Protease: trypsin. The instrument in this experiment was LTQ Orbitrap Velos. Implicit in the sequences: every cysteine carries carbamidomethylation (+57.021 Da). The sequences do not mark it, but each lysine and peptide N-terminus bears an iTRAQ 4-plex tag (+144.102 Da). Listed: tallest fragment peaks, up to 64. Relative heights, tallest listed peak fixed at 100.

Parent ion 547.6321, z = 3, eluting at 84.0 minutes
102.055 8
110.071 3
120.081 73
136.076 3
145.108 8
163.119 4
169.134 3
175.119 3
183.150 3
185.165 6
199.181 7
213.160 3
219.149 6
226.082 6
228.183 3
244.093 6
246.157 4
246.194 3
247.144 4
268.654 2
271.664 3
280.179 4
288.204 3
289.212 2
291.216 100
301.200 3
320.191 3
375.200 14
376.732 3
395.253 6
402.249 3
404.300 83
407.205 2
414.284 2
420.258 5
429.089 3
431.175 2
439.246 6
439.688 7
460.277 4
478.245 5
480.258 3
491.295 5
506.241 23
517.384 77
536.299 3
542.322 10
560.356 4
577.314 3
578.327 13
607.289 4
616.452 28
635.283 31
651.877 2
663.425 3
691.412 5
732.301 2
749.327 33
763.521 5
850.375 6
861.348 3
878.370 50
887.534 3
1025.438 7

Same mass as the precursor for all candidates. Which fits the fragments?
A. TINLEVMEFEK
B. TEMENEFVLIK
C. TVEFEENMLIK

(B)
Matches among the b and y ions: 3 for A, 12 for B and 4 for C.

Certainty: 0.99
Fragment annotation: 291.216 -> y1, 404.300 -> y2, 517.384 -> y3, 616.452 -> y4, 763.521 -> y5, 246.157 -> b1, 375.200 -> b2, 506.241 -> b3, 635.283 -> b4, 749.327 -> b5, 878.370 -> b6, 1025.438 -> b7, 732.301 -> b5-NH3, 861.348 -> b6-NH3, 478.245 -> a3, 607.289 -> a4, 850.375 -> a6, 185.165 -> int VL-CO, 213.160 -> int VL, 219.149 -> int FV-CO, 226.082 -> int EN-H2O, 244.093 -> int EN, 247.144 -> int FV, 102.055 -> Imm-E, 120.081 -> Imm-F, 145.108 -> tag ion